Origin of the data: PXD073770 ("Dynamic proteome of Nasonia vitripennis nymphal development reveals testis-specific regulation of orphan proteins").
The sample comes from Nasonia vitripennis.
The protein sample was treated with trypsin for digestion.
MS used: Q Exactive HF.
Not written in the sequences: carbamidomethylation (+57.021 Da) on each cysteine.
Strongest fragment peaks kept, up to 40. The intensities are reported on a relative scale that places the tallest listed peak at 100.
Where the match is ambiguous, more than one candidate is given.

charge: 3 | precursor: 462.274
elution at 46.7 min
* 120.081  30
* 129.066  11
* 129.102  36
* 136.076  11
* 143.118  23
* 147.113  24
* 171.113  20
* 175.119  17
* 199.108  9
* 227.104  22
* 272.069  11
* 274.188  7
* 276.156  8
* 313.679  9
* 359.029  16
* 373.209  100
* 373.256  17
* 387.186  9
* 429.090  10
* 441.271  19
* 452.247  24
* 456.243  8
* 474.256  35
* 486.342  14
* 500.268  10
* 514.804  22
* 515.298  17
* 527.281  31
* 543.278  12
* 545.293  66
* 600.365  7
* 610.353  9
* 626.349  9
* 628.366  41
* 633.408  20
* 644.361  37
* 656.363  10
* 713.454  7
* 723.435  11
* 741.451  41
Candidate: IKLDTGLVATPEK [99%]
Mods: none | Elemental formula: C62H109N15O20 | Bond coverage: 7 of 12 | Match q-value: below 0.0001
Assigned peaks:
* 120.081  30 unassigned
* 129.066  11 unassigned
* 129.102  36 y1-H2O
* 136.076  11 unassigned
* 143.118  23 int GL-CO
* 147.113  24 y1
* 171.113  20 int GL
* 175.119  17 unassigned
* 199.108  9 int TP
* 227.104  22 int PE
* 272.069  11 unassigned
* 274.188  7 unassigned
* 276.156  8 y2
* 313.679  9 y6-H2O++
* 359.029  16 unassigned
* 373.209  100 y3
* 373.256  17 unassigned
* 387.186  9 int LDTG
* 429.090  10 unassigned
* 441.271  19 unassigned
* 452.247  24 unassigned
* 456.243  8 y4-H2O
* 474.256  35 y4
* 486.342  14 unassigned
* 500.268  10 unassigned
* 514.804  22 unassigned
* 515.298  17 unassigned
* 527.281  31 y5-H2O
* 543.278  12 unassigned
* 545.293  66 y5
* 600.365  7 unassigned
* 610.353  9 b6-H2O
* 626.349  9 y6-H2O
* 628.366  41 b6
* 633.408  20 unassigned
* 644.361  37 y6
* 656.363  10 unassigned
* 713.454  7 a7
* 723.435  11 b7-H2O
* 741.451  41 b7